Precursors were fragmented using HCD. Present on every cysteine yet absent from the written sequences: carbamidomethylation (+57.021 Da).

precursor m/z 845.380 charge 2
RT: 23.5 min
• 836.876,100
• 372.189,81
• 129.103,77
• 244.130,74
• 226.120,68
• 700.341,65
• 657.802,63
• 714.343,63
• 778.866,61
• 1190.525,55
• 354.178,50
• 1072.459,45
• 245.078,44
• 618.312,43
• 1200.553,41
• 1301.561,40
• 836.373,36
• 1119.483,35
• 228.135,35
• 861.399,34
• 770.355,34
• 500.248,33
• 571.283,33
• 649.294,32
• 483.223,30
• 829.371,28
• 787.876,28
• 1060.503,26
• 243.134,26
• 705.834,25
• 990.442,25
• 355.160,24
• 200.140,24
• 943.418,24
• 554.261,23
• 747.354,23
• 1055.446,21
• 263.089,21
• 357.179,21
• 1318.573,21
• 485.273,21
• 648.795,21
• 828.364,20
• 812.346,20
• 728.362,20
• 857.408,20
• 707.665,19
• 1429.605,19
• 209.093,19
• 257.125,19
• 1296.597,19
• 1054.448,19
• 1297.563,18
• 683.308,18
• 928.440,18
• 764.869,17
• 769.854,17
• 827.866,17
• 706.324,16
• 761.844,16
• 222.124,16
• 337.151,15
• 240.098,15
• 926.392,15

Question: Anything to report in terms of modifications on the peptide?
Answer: No, nothing to report.

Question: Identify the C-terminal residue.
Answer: Aspartate, written D.

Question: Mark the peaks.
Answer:
internal NL-CO 200.140
b2-H2O 226.120
internal NL 228.135
internal LE 243.134
b2 244.130
y2-H2O 245.078
internal QQ 257.125
y2 263.089
b3-H2O 354.178
b3-NH3 355.160
internal NLE 357.179
b3 372.189
b4-NH3 483.223
internal EKNL 485.273
b4 500.248
b5-NH3 554.261
b5 571.283
y5 618.312
b11-H2O^2 648.795
b11-NH3^2 649.294
b11^2 657.802
b6-NH3 683.308
b12-NH3^2 705.834
b12^2 714.343
y6 747.354
b13-H2O^2 769.854
b13-NH3^2 770.355
b13^2 778.866
y13^2 787.876
b7-NH3 812.346
b7 829.371
p-H2O^2 836.373
p-NH3^2 836.876
y7 861.399
b8-NH3 926.392
b8 943.418
y8 990.442
b9-H2O 1054.448
b9-H2O M+1 1055.446
b9 1072.459
y9 1119.483
y10 1190.525
b10 1200.553
b11-H2O 1296.597
b11-NH3 1297.563
y11-NH3 1301.561
y11 1318.573
y12-NH3 1429.605

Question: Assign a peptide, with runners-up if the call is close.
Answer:
1. DKQQAEENEKNLED | 0.90

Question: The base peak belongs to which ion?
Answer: Peak at m/z 836.876, assigned p-NH3^2: the whole peptide after loss of ammonia.

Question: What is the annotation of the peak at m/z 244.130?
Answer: m/z 244.130 is b2: the first 2 residues (DK), charge 1+.

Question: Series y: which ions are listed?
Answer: y2, y5, y6, y7, y8, y9, y10, y11 and y13.

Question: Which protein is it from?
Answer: Raftlin (RFTN1, Q14699), residues 470 to 483.